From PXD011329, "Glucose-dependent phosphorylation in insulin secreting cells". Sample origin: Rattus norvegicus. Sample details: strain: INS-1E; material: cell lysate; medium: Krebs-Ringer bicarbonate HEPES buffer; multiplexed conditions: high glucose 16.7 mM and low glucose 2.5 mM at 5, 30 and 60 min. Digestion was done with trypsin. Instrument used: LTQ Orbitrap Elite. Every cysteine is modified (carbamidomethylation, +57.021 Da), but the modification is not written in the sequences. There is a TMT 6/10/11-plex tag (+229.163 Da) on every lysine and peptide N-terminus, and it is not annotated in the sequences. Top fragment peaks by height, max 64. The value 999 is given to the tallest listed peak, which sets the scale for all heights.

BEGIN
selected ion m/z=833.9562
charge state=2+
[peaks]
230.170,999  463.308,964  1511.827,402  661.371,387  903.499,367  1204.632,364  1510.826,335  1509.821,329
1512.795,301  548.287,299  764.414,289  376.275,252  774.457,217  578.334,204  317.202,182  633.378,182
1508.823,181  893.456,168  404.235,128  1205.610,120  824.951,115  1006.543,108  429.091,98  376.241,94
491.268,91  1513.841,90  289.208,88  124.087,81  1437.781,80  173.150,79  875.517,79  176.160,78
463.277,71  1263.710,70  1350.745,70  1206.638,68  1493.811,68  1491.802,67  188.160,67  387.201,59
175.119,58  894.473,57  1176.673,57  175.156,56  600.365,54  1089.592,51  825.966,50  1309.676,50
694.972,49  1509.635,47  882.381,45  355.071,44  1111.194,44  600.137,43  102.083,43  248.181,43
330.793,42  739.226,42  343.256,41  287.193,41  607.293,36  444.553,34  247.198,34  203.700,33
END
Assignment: SSSGLLEWDSK
Probability correct: 99%
Elemental formula: C68[13C]8H121N15[15N]2O24; Calculated mass: 1665.8979 Da; Matched intensity: 55%; Cleavages seen: 10 of 10; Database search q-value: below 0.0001; Observed mass: 1665.898 Da
Assignments: 376.275 [y1 +K], 463.308 [y2 +S], 578.334 [y3 +D], 764.414 [y4 +W], 893.456 [y5 +E], 1006.543 [y6 +L], 317.202 [b1 +S], 404.235 [b2 +S], 491.268 [b3 +S], 548.287 [b4 +G], 661.371 [b5 +L], 774.457 [b6 +L], 903.499 [b7 +E], 289.208 [a1], 376.241 [a2], 633.378 [a5], 824.951 [precursor-H2O^2], 230.170 [cleaved tag]